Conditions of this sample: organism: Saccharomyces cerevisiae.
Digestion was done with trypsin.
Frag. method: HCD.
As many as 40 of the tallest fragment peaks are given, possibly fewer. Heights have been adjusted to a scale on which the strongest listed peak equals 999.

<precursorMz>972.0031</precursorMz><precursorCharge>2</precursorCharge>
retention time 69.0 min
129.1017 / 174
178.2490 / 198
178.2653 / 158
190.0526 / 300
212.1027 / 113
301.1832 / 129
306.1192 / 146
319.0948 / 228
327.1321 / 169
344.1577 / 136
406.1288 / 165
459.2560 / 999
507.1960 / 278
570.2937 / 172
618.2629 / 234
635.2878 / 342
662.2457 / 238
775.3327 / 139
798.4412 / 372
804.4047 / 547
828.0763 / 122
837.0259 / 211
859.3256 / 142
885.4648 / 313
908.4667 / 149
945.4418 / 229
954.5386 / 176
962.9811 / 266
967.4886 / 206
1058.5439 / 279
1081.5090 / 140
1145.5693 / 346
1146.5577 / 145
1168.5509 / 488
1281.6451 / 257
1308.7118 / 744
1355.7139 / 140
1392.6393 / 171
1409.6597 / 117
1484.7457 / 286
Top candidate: (pyro)-QHGSNKPNVLSPIEPNTK
Posterior probability: 90%
PTMs: cyclisation to pyroglutamate on the N-terminus
Formula: C84H135N25O28
Theoretical neutral mass: 1941.9908 Da
Error: +0.4 ppm
Intensity explained: 51%
Bonds covered: 8 of 17
Assignments: 459.2560 y4, 798.4412 y7 +PIE, 885.4648 y8 +S, 1308.7118 y12, 306.1192 b3 +(pyro)-QHG, 507.1960 b5 +SN, 635.2878 b6 +K, 945.4418 b9 +PNV, 1058.5439 b10 +L, 1145.5693 b11 +S, 1355.7139 b13 +PI, 1484.7457 b14 +E, 129.1017 y1-H2O, 570.2937 y5-H2O, 618.2629 b6-NH3, 212.1027 int. PN